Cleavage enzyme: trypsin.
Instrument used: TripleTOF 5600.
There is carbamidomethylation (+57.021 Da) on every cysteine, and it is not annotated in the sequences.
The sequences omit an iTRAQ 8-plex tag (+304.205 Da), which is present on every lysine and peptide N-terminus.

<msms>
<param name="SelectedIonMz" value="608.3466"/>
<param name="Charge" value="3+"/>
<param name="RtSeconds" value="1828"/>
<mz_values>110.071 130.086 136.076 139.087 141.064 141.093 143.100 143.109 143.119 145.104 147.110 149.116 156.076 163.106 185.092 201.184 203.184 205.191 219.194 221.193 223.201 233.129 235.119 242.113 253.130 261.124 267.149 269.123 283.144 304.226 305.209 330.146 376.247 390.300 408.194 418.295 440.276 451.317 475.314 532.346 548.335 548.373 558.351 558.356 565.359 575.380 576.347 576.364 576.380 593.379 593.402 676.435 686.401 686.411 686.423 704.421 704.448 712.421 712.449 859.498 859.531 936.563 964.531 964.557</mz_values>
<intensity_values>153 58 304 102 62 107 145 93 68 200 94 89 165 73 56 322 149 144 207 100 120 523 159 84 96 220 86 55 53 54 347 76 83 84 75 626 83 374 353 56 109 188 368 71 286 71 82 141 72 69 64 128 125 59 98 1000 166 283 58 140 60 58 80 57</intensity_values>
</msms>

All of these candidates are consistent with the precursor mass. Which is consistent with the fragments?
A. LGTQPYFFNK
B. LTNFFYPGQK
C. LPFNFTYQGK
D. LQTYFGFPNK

Option A.

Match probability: 99%
Peak annotations: 704.421 b4; 418.295 b1; 233.129 int. PY-CO; 451.317 y1; 475.314 b2; 305.209 tag ion; 136.076 Y immonium; 565.359 y2; 712.421 y3; 261.124 int. PY; 548.373 a3; 576.364 b3; 859.498 y4; 548.335 y2-NH3; 390.300 a1; 964.531 b6; 558.356 b3-H2O; 686.411 b4-H2O